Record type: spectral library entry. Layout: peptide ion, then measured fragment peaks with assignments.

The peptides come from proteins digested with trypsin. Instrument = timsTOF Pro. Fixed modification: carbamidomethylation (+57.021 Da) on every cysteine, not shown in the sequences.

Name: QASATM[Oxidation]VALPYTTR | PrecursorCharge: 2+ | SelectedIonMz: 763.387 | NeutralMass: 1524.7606
mz        height    Annotation
=============================
1525.764  391       precursor
1510.748  57
1507.752  917
1489.740  135
1461.762  130
1461.627  24
1443.750  222
1425.724  53
1397.698  60        y(13)
1326.671  100       y(12)
1325.660  38
1273.688  34
1261.662  26
1239.631  56        y(11)
1222.630  30
1175.632  59        y(11)-CH4SO
1168.598  200       y(10)
1104.604  62        y(10)-CH4SO
1067.548  127       y(9)
1041.558  85
1003.548  86        y(9)-CH4SO
944.509   28
920.514   316       y(8)
891.445   26
889.443   72        b(9)
871.418   64        b(9)-H2O
821.448   565       y(7)
807.430   22
776.360   50        b(8)
759.332   157       b(8)-NH3
758.349   28        b(8)-H2O
750.411   379       y(6)
745.372   60
705.321   76        b(7)
695.330   23
688.292   110       b(7)-NH3
687.310   43        b(7)-H2O
677.325   29        a(7)
672.339   21
670.287   29
659.300   52
655.332   34        y(12)-NH3++
654.832   29        y(12)-H2O++
637.327   999       y(5)
623.330   21
620.297   26        y(5)-NH3
619.311   32        y(5)-H2O
606.255   35        b(6)
588.227   124
577.263   58
571.215   166
553.207   20
540.275   39        y(4)
532.274   22
513.264   24
506.223   45
479.226   21
459.219   29        b(5)
442.190   67        b(5)-NH3
441.208   54        b(5)-H2O
424.179   81
348.155   25        int(TM[Oxidation]V)
340.159   21        b(4)-H2O
322.148   23
Chance of being right: 99%

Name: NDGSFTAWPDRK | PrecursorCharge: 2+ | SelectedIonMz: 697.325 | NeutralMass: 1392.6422
mz        height    Annotation
=============================
1393.643  999       precursor
1164.607  60
1164.574  199       y(10)
1107.555  83        y(9)
1020.576  34
1020.517  242       y(8)
1018.457  43
913.474   28
879.352   69        b(8)
873.454   409       y(7)
872.412   40
851.370   37
772.403   309       y(6)
745.358   99
708.286   28
701.368   396       y(5)
693.282   26        b(7)
688.812   141       precursor-NH3++
688.321   98        precursor-H2O++
685.347   33
684.338   29        y(5)-NH3
679.805   39
675.261   185       b(7)-H2O
665.285   58        a(7)
660.256   27
659.243   34
658.296   62
655.873   28
653.262   26
649.802   27
648.254   60
646.177   28
645.793   41
645.297   39
644.323   26
641.214   36
640.303   120       y(11)++
625.165   34
609.770   44
606.210   34
589.228   28
587.205   64
586.223   25
582.790   165       y(10)++
573.281   38
551.256   42
536.225   28
515.290   768       y(4)
509.203   52
498.264   67        y(4)-NH3
494.099   33
493.154   28
490.188   54
475.188   65
459.125   33
458.161   34
446.202   33
438.197   30
387.194   83
374.125   43        b(4)
356.120   47        b(4)-H2O
348.155   26
329.106   40
322.066   25
Chance of being right: 99%

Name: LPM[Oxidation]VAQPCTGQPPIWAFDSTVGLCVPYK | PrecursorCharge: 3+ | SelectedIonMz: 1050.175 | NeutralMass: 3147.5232
mz        height    Annotation
=============================
3153.385  274
3145.438  764
3136.397  177
3132.366  106
3130.509  226
3124.481  118
3113.450  185
2769.320  77
2572.246  58
2528.221  144
2493.185  152       y(22)
2485.198  190
2366.151  99
2295.081  635       b(21)-H2O
2196.011  199       b(20)-H2O
2175.043  77
2025.940  127       b(18)
1949.973  999       y(17)
1763.845  386       b(16)
1729.706  96
1692.818  286       b(15)
1657.811  92
1506.740  181       b(14)
1455.689  117
1451.174  77
1377.790  68
1242.119  130
1238.597  127       y(11)
1206.175  61
1201.572  88
1199.546  701       b(11)
1196.938  57
1184.562  131
1125.540  90
1123.573  79        y(10)
1109.537  62        y(20)-H2O++
1092.529  88
1090.515  60
1077.535  63
1072.482  103
1071.203  100
1060.880  55
1047.761  73
1043.817  135
1034.437  85
980.457   51
977.493   239
957.501   51
955.821   54
952.455   71
935.494   246       y(8)
848.912   88
836.429   885       y(7)
827.403   63
824.404   85
779.412   170       y(6)
666.326   277       y(5)
656.341   667       b(6)
538.252   51
528.285   102       b(5)
506.293   217       y(4)
494.277   138       int(PPIW)
466.281   65
407.225   389       y(3)
Chance of being right: 99%